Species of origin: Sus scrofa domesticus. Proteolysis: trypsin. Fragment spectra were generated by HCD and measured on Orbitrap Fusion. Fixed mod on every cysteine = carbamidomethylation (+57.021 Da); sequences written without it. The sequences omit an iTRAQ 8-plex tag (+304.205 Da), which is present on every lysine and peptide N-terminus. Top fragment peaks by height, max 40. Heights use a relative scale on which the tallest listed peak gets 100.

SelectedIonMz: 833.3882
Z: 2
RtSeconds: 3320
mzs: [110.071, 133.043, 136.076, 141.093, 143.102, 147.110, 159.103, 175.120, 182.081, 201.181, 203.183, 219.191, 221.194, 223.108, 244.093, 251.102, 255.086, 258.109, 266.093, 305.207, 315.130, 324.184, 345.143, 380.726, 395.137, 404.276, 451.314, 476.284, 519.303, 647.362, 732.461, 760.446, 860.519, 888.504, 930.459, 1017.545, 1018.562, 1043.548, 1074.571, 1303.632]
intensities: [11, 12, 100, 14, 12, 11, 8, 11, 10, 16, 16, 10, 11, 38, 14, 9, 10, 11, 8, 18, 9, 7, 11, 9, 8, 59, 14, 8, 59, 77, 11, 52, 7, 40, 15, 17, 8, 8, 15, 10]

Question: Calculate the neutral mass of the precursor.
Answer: 1664.762 Da, from (m/z − 1.00728) × 2.

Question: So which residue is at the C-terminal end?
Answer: Y, that is, tyrosine.

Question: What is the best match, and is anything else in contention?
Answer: {"VDQLQEGCSYY": 0.99}

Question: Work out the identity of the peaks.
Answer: imm. Y (136.076); b3 (647.362); b2 (519.303); b1 (404.276); b4 (760.446); b5 (888.504); int. SY-CO (223.108); b6 (1017.545); b7 (1074.571); int. DQ (244.093); imm. C(cam) (133.043); y2 (345.143); int. QE (258.109); y1 (182.081); int. QEG (315.130); int. SY (251.102)

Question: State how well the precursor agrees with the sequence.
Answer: The calculated m/z is 833.3902, so the error is -2.4 ppm.